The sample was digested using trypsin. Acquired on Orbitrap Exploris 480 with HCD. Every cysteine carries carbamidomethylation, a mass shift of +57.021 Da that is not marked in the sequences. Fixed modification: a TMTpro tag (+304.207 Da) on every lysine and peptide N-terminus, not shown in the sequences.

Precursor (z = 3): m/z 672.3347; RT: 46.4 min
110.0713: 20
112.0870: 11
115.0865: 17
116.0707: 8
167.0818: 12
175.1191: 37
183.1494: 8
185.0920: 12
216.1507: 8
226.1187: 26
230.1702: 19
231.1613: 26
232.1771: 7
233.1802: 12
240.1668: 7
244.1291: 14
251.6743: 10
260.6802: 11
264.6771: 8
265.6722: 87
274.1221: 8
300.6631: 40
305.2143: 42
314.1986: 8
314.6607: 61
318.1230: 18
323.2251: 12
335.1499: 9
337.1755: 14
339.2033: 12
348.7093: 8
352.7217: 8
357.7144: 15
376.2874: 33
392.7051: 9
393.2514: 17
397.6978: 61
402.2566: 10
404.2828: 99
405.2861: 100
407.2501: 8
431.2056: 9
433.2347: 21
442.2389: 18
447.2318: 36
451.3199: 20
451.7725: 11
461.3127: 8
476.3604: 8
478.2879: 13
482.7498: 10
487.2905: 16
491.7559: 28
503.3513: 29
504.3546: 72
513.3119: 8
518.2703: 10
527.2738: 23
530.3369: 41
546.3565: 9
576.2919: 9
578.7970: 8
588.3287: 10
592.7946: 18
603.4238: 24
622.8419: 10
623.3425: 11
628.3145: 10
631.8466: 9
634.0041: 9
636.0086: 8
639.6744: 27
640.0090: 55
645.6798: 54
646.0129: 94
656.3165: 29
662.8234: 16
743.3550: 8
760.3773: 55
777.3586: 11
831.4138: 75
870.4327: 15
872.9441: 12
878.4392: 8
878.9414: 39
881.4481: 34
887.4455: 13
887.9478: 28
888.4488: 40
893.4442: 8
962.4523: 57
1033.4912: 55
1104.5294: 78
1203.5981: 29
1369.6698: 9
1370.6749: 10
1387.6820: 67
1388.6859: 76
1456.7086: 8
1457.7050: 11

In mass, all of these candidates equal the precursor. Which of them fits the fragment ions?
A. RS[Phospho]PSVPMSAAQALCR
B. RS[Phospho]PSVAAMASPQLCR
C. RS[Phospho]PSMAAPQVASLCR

B fits best. Count of matched b and y ions: 9 for A, 18 for B and 8 for C.

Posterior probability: 99%
Interpreted peaks: 265.6722 b2-H3PO4 2+, 1104.5294 y10, 1388.6859 y13 M+1, 831.4138 y7, 1387.6820 y13, 397.6978 b4-H2O 2+, 314.6607 b2 2+, 962.4523 y8, 1033.4912 y9, 640.0090 parent-H3PO4 3+ M+1, 760.3773 y6, 305.2143 whole tag, 530.3369 b2-H3PO4, 175.1191 y1, 447.2318 b5-H2O 2+, 656.3165 y5-NH3, 1203.5981 y11, 491.7559 b6 2+, 639.6744 parent-H3PO4 3+, 231.1613 b1 2+, 226.1187 int. PQ, 527.2738 b7 2+, 318.1230 y2-NH3, 592.7946 b8 2+, 662.8234 b10-H2O 2+, 357.7144 b4-H3PO4 2+, 337.1755 y5 2+, 478.2879 b7-H3PO4 2+, 339.2033 int. PQL, 185.0920 int. PS, 167.0818 int. PS-H2O, 112.0870 immonium R-NH3, 1457.7050 y14-H3PO4 M+1, 623.3425 b10-H3PO4 2+ M+1, 1370.6749 y13-H2O M+1, 628.3145 b2, 622.8419 b10-H3PO4 2+, 482.7498 b6-H2O 2+, 518.2703 b7-H2O 2+, 431.2056 y3-NH3, 335.1499 y2, 576.2919 y4, 1369.6698 y13-H2O, 1456.7086 y14-H3PO4, 407.2501 b5-H3PO4 2+, 274.1221 int. LC, 743.3550 y6-NH3, 461.3127 b1, 314.1986 b3-H3PO4 2+